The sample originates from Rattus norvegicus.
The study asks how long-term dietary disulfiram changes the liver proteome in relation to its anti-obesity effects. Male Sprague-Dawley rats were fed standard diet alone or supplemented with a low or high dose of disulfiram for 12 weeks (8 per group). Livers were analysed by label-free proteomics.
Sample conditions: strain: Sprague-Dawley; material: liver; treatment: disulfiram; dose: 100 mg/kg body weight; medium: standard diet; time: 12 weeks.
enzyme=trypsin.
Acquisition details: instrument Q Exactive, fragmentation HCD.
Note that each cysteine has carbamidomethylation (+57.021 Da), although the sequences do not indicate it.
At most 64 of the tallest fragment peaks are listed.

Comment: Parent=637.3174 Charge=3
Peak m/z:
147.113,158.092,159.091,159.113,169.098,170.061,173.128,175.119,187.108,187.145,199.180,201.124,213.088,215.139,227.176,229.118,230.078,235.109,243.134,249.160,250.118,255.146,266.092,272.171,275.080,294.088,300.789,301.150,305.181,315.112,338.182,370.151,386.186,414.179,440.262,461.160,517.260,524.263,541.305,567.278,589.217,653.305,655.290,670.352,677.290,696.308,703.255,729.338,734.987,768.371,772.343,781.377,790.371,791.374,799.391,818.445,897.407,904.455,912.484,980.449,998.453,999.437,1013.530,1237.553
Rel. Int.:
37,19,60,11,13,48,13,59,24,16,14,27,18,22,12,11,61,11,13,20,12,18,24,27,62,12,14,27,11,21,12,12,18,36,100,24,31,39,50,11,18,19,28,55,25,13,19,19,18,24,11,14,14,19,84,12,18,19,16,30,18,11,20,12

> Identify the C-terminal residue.
Arginine, symbol R.

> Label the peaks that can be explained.
y1 +R at 175.119; y2 +P at 272.171; y4 +PA at 440.262; y5 +T at 541.305; y6 +E at 670.352; y7 +E at 799.391; y8 +L at 912.484; y9 +T at 1013.530; b3 +CPG at 315.112; b4 +V at 414.179; b7 +PSG at 655.290; b8 +L at 768.371; b9 +E at 897.407; b10 +T at 998.453; y1-NH3 at 158.092; y2-NH3 at 255.146; y7-H2O at 781.377; b10-H2O at 980.449; a4 at 386.186

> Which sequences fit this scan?
CPGVPSGLETLEETPAPR
Conf.: confident, 99%

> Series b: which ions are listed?
b3, b4, b7, b8, b9 and b10.